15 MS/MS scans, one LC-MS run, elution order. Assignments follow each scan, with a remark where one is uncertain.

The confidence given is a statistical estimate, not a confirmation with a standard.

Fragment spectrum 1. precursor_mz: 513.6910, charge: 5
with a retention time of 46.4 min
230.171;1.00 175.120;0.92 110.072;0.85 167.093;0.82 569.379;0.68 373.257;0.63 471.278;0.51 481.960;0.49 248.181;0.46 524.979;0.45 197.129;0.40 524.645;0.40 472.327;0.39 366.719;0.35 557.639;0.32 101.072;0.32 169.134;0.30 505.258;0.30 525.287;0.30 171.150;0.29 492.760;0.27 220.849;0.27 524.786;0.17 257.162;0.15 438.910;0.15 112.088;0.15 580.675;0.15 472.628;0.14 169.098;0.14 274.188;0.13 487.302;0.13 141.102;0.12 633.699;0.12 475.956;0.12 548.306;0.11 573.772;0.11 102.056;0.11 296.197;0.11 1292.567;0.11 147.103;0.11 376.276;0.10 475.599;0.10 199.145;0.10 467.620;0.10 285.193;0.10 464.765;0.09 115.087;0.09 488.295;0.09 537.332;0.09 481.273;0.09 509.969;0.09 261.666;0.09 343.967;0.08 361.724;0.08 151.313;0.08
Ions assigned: y1 (175.12), y2 (274.19), y3 (373.26), y4 (472.33), y5 (569.38), y5^2 (285.19), y2-NH3 (257.16), b3-H3PO4 (471.28), int PVV (296.20), immonium Q (101.07), immonium H (110.07), immonium R-NH3 (112.09), tag ion (230.17)
Rank 1: (tmt)-ATS(ph)PQRPK(tmt)HQPAASPVVVR, low; or (tmt)-ATSPQRPK(tmt)HQPAAS(ph)PVVVR, very low; or (tmt)-AT(ph)SPQRPK(tmt)HQPAASPVVVR, very low
Too few site-determining ions to place the modification firmly.
Taxon: Mus musculus
Measured neutral mass: 2563.419 Da

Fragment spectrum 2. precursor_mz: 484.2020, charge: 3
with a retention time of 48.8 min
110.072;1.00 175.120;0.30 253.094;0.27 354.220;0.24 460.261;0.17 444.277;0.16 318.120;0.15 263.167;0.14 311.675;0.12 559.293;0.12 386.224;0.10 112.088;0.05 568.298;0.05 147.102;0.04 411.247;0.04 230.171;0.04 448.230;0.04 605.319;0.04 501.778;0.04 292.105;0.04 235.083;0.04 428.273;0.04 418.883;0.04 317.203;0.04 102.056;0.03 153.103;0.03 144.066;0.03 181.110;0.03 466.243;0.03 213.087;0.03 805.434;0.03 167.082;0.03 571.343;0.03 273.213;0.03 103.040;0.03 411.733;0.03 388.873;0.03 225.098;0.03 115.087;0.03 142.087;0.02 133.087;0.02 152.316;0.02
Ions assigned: -
Rank 1: no confident match
Measured neutral mass: 1449.584 Da

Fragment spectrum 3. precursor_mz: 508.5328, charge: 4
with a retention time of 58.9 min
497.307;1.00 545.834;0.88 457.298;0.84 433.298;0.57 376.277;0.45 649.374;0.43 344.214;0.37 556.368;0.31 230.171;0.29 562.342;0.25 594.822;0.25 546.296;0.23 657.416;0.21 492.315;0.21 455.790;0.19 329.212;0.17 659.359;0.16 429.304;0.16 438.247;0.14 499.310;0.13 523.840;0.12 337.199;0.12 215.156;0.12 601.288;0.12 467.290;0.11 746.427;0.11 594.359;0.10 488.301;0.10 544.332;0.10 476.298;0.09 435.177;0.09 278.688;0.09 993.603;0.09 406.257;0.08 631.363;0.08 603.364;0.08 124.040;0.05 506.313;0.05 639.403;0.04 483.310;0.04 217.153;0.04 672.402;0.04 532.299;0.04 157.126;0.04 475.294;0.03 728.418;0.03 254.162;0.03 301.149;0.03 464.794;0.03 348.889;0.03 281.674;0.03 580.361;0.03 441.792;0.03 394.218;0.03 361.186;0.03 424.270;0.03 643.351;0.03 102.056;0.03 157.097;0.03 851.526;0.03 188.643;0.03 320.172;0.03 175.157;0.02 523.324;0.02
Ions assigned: -
Rank 1: no confident match
Measured neutral mass: 2030.102 Da

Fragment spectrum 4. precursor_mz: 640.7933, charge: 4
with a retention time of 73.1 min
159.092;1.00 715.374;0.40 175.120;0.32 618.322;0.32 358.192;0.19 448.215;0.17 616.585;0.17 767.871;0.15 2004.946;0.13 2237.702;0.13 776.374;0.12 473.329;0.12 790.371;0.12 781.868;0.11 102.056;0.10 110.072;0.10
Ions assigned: y1 (175.12), y4 (448.22), y6 (618.32), y7 (715.37), y7^2 (358.19), immonium E (102.06), immonium H (110.07), immonium W (159.09)
Rank 1: (tmt)-EARS(ph)PGHEGEGGGEWPGISGER, low
Measured neutral mass: 2559.144 Da

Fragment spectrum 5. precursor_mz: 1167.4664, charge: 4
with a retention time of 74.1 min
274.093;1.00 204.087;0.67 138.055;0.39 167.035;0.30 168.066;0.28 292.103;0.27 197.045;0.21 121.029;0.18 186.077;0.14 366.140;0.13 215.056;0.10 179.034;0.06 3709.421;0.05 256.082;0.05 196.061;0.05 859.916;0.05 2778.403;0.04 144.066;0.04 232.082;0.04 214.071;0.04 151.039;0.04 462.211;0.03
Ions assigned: -
Rank 1: no peptide assigned
Measured neutral mass: 4665.836 Da

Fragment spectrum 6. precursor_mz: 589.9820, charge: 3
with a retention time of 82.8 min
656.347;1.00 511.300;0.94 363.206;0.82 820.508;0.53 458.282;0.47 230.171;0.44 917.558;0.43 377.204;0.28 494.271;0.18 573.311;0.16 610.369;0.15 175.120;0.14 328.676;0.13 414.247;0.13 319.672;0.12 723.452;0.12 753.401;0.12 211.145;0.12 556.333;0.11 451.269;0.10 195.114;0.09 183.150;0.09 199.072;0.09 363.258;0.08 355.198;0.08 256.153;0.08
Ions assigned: -
Rank 1: unidentified
Measured neutral mass: 1766.924 Da

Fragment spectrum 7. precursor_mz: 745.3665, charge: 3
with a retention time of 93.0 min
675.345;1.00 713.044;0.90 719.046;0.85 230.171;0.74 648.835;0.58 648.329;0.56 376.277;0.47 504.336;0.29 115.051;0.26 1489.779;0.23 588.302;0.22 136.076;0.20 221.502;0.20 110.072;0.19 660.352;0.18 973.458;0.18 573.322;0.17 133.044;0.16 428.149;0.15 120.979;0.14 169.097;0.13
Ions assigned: -
Rank 1: no reliable match
Measured neutral mass: 2233.078 Da

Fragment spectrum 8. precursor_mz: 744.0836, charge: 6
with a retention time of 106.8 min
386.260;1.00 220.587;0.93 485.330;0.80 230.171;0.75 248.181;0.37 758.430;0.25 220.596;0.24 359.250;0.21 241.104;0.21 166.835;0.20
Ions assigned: -
Rank 1: no confident match
Measured neutral mass: 4458.458 Da

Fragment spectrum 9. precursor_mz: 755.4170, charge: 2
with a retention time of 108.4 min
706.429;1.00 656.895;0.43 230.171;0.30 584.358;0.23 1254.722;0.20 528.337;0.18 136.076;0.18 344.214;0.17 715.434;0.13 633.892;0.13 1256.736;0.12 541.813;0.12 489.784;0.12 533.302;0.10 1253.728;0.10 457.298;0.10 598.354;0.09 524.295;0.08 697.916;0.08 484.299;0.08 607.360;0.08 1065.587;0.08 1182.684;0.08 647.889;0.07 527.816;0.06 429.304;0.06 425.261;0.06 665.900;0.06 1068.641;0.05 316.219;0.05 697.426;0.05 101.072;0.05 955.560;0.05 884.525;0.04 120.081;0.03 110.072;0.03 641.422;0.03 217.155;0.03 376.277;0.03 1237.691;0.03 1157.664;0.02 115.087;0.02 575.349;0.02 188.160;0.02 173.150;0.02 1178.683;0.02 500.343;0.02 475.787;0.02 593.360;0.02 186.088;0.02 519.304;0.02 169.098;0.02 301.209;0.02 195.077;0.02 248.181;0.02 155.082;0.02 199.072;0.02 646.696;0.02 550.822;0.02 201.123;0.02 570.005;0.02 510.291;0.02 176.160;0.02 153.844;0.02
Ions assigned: y2 (217.16), b1 (344.21), b2 (457.30), b3 (528.34), b4 (641.42), y8-H3PO4 (884.53), y9-H3PO4 (955.56), y10-H3PO4 (1068.64), b8-H3PO4^2 (541.81), b9-H3PO4^2 (598.35), b10-H3PO4^2 (647.89), a1 (316.22), a2 (429.30), a3 (500.34), precursor-H3PO4^2 (706.43), tag ion (230.17)
Rank 1: (tmt)-NLALSRES(ph)LVV, low; or (tmt)-NLALS(ph)RESLVV, very low
Too few site-determining ions to place the modification firmly.
Taxon: Mus musculus
Measured neutral mass: 1508.819 Da

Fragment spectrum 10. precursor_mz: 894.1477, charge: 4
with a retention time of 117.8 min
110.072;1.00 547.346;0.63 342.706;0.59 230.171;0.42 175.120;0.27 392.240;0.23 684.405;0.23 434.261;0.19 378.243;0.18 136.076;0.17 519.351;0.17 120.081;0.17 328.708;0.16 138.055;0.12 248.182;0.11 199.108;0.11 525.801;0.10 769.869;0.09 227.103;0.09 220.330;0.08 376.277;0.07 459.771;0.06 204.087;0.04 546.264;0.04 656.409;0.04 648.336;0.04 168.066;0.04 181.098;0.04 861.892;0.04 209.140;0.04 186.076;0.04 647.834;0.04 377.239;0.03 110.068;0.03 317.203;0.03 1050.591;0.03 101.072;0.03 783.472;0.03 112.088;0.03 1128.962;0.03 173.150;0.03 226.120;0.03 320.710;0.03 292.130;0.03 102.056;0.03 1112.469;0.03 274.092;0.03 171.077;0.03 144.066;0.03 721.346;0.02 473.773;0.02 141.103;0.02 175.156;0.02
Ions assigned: -
Rank 1: unidentified
Measured neutral mass: 3572.562 Da

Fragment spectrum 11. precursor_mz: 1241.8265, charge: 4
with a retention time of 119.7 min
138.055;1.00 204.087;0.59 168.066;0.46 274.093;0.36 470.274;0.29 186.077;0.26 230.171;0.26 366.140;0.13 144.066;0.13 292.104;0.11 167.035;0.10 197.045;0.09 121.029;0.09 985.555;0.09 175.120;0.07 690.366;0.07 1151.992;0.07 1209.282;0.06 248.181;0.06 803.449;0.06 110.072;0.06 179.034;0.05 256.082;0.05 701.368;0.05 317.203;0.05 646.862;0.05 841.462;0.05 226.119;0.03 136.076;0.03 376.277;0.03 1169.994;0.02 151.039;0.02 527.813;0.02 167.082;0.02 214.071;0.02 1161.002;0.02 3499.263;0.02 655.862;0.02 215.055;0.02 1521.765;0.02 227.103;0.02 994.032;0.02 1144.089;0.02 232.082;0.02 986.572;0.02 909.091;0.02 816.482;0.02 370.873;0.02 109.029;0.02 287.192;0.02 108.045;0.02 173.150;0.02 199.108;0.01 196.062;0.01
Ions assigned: -
Rank 1: no reliable match
Measured neutral mass: 4963.277 Da

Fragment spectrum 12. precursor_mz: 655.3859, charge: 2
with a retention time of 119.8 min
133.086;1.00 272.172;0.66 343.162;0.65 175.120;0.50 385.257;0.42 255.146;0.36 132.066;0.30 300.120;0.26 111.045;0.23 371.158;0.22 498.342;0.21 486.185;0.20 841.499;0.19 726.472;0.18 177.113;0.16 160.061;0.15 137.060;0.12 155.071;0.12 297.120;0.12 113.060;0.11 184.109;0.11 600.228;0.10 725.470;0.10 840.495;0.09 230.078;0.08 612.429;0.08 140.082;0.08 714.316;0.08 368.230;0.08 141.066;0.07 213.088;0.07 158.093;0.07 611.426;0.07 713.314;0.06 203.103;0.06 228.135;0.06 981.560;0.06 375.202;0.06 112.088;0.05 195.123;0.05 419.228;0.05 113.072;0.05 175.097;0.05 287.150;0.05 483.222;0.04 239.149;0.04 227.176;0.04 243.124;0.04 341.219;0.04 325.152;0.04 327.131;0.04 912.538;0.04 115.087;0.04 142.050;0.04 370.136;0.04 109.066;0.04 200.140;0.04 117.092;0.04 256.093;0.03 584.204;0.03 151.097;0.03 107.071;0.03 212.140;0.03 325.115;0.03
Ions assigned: -
Rank 1: unidentified
Measured neutral mass: 1308.757 Da

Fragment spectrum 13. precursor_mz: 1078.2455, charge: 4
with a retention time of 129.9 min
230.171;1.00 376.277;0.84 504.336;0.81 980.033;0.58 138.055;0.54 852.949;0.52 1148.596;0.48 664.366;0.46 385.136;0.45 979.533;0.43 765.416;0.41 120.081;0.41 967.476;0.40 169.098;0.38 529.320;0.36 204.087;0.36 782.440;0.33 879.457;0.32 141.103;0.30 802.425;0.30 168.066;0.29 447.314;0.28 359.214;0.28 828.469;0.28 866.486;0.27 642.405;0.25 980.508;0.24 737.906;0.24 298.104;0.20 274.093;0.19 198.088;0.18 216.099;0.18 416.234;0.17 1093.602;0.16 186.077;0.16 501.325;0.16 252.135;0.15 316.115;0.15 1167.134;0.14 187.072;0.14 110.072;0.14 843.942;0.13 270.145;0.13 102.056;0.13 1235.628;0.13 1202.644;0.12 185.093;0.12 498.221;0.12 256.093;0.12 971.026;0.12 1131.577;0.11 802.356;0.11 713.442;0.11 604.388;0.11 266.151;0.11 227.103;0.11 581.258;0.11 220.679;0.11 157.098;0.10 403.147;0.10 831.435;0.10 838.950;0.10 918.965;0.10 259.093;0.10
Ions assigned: -
Rank 1: no peptide assigned
Measured neutral mass: 4308.953 Da

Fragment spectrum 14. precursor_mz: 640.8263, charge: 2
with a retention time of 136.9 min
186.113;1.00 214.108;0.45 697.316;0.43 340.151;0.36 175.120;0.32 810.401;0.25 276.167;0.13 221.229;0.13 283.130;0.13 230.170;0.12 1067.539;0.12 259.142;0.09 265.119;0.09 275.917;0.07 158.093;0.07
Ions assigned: -
Rank 1: not identified
Measured neutral mass: 1279.638 Da

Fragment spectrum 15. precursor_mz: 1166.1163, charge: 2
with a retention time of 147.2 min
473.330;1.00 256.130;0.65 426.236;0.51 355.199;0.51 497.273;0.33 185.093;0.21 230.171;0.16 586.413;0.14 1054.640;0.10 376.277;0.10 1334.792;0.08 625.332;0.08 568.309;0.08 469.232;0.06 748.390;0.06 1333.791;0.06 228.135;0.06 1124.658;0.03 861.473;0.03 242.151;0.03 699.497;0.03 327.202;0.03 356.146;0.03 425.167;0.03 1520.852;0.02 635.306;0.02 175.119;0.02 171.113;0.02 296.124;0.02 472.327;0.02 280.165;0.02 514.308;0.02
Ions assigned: -
Rank 1: unidentified
Measured neutral mass: 2330.218 Da

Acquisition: The origin of the sample is Mus musculus. Sample conditions: method: TMT labelled, phosphopeptide enrichment, LC-MS/MS. Protease: trypsin. For these spectra the fragmentation method was HCD.